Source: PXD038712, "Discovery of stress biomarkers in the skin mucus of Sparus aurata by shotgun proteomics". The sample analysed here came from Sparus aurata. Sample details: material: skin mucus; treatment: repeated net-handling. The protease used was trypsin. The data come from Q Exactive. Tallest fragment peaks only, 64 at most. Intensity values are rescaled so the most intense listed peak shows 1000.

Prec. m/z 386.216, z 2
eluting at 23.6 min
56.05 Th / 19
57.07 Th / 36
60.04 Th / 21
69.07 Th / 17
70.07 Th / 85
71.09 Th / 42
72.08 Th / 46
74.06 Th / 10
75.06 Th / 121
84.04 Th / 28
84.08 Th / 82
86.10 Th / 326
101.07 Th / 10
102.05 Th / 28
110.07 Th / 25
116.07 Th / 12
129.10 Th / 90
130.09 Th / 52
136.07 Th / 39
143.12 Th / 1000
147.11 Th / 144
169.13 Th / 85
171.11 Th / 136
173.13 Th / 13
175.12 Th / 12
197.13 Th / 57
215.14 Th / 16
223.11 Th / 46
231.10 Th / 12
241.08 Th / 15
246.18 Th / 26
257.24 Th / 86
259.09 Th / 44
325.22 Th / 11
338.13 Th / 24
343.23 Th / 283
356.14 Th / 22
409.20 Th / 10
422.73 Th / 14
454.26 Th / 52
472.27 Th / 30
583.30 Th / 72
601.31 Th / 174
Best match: GIEEPVK, weak / GLEEPVK, weak
Observed mass: 770.417 Da
Peak annotations (first sequence): 147.11 is y1, 246.18 is y2, 343.23 is y3, 472.27 is y4, 601.31 is y5, 171.11 is b2, 129.10 is y1-H2O, 130.09 is y1-NH3, 325.22 is y3-H2O, 454.26 is y4-H2O, 583.30 is y5-H2O, 143.12 is a2, 169.13 is PV-CO internal, 197.13 is PV internal, 231.10 is EE-CO internal, 241.08 is EE-H2O internal, 259.09 is EE internal, 338.13 is EEP-H2O internal, 356.14 is EEP internal, 70.07 is immonium P, 72.08 is immonium V, 84.04 is immonium E-H2O, 84.08 is immonium K-NH3, 86.10 is immonium L/I, 102.05 is immonium E